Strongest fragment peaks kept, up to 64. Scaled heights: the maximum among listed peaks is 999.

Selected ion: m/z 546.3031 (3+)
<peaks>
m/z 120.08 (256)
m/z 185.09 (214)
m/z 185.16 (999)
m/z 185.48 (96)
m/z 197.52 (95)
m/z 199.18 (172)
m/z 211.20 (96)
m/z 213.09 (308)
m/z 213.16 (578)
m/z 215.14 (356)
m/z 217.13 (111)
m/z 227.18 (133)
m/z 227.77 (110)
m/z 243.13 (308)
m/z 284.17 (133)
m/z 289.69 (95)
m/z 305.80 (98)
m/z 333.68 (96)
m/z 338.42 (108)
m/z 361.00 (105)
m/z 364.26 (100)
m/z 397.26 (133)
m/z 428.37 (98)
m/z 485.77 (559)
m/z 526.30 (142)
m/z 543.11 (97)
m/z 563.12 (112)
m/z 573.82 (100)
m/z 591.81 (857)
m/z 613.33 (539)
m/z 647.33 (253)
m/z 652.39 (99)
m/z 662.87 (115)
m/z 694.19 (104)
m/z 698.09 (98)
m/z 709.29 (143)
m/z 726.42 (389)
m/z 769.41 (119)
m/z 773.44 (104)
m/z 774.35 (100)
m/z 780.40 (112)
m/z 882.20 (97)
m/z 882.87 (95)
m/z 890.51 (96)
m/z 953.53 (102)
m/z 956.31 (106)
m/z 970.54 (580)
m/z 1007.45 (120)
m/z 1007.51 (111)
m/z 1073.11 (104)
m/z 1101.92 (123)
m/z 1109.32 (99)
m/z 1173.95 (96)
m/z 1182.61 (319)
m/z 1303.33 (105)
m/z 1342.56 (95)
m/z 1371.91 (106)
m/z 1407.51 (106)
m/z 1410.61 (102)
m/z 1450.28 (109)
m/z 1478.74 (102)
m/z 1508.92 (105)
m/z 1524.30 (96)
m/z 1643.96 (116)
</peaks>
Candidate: VLLEPDPFLSELHK - 99%
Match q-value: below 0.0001
Protein: Signal recognition particle 14 kDa protein (CHLRE_01g031200v5, A8HQJ8)
Residues: 2-15
Species: Chlamydomonas reinhardtii
Stretches of unproven order: L3-E4, P5-D6, P7-F8, H13-K14
Interpreted peaks:
<peaks>
m/z 120.08 (256) (Imm-F)
m/z 185.09 (214) (int. PD-CO)
m/z 185.16 (999) (a2+)
m/z 185.48 (96) (unassigned)
m/z 197.52 (95) (unassigned)
m/z 199.18 (172) (int. LL-CO)
m/z 211.20 (96) (unassigned)
m/z 213.09 (308) (int. PD)
m/z 213.16 (578) (b2+)
m/z 215.14 (356) (int. LE-CO)
m/z 217.13 (111) (unassigned)
m/z 227.18 (133) (int. LL)
m/z 227.77 (110) (unassigned)
m/z 243.13 (308) (int. LE)
m/z 284.17 (133) (y2+)
m/z 289.69 (95) (unassigned)
m/z 305.80 (98) (unassigned)
m/z 333.68 (96) (unassigned)
m/z 338.42 (108) (unassigned)
m/z 361.00 (105) (unassigned)
m/z 364.26 (100) (unassigned)
m/z 397.26 (133) (y3+)
m/z 428.37 (98) (unassigned)
m/z 485.77 (559) (y8++)
m/z 526.30 (142) (y4+)
m/z 543.11 (97) (unassigned)
m/z 563.12 (112) (unassigned)
m/z 573.82 (100) (unassigned)
m/z 591.81 (857) (y10++)
m/z 613.33 (539) (y5+)
m/z 647.33 (253) (y11-H2O++)
m/z 652.39 (99) (unassigned)
m/z 662.87 (115) (unassigned)
m/z 694.19 (104) (unassigned)
m/z 698.09 (98) (unassigned)
m/z 709.29 (143) (unassigned)
m/z 726.42 (389) (y6+)
m/z 769.41 (119) (y13++)
m/z 773.44 (104) (unassigned)
m/z 774.35 (100) (unassigned)
m/z 780.40 (112) (unassigned)
m/z 882.20 (97) (unassigned)
m/z 882.87 (95) (unassigned)
m/z 890.51 (96) (unassigned)
m/z 953.53 (102) (unassigned)
m/z 956.31 (106) (unassigned)
m/z 970.54 (580) (y8+)
m/z 1007.45 (120) (unassigned)
m/z 1007.51 (111) (unassigned)
m/z 1073.11 (104) (unassigned)
m/z 1101.92 (123) (unassigned)
m/z 1109.32 (99) (unassigned)
m/z 1173.95 (96) (unassigned)
m/z 1182.61 (319) (y10+)
m/z 1303.33 (105) (unassigned)
m/z 1342.56 (95) (unassigned)
m/z 1371.91 (106) (unassigned)
m/z 1407.51 (106) (unassigned)
m/z 1410.61 (102) (unassigned)
m/z 1450.28 (109) (unassigned)
m/z 1478.74 (102) (unassigned)
m/z 1508.92 (105) (unassigned)
m/z 1524.30 (96) (unassigned)
m/z 1643.96 (116) (unassigned)
</peaks>

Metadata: Species sampled: Chlamydomonas reinhardtii. Sample conditions: material: soluble secretome of mating gametes; extract: SDS-PAGE gel slice, tryptic digest. Protease used: trypsin. MS/MS acquired on Orbitrap Fusion.